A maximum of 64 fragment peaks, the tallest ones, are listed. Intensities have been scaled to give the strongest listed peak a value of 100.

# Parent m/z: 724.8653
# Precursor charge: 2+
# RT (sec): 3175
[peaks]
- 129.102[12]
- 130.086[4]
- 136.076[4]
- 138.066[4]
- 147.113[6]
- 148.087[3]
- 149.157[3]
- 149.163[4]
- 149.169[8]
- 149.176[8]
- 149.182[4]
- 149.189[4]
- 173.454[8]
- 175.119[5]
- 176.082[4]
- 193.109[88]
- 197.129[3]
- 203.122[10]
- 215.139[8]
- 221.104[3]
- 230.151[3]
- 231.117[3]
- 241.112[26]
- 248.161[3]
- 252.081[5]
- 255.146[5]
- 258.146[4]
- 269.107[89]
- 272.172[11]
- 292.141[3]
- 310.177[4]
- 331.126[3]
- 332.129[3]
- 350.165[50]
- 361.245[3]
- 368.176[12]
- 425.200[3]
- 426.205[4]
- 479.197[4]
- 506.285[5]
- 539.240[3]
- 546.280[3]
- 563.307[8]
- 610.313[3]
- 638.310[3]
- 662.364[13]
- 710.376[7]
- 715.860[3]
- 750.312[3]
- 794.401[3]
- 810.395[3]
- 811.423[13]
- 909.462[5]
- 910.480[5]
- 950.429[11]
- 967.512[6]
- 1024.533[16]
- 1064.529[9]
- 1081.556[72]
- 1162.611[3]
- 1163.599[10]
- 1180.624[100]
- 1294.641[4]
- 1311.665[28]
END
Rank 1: HMVGGGVTFGPHPR
Certainty: 99%
Molecular formula: C64H97N21O16S | Cleavages seen: 12 of 13 | From protein: Large ribosomal subunit protein uL4 (rplD, Q8RIF6) | Observed mass: 1447.716 Da | Cleavage: one end was not made by the enzyme
Peak assignments: y1 +R = 175.119; y2 +P = 272.172; y4 +PH = 506.285; y5 +G = 563.307; y6 +F = 710.376; y7 +T = 811.423; y9 +GV = 967.512; y10 +G = 1024.533; y11 +G = 1081.556; y12 +V = 1180.624; y13 +M = 1311.665; b2 +HM = 269.107; b3 +V = 368.176; b4 +G = 425.200; b6 +GG = 539.240; b7 +V = 638.310; y2-17 = 255.146; y5-17 = 546.280; y7-17 = 794.401; y11-17 = 1064.529; y12-18 = 1162.611; y12-17 = 1163.599; y13-17 = 1294.641; b3-18 = 350.165; a2 = 241.112; a7 = 610.313; p-18^2 = 715.860; internal MV-28 = 203.122; internal MV = 231.117; internal GVT = 258.146; internal GPH = 292.141

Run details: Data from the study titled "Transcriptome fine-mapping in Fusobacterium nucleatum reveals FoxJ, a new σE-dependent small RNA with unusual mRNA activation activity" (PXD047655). The origin of the sample is Fusobacterium nucleatum subsp. nucleatum ATCC 23726. Sample conditions: strain: ATCC 23726; material: cells; genome: NZ_CP028109.1. Digestion enzyme: trypsin. The instrument was Orbitrap Fusion, and the fragmentation method was HCD.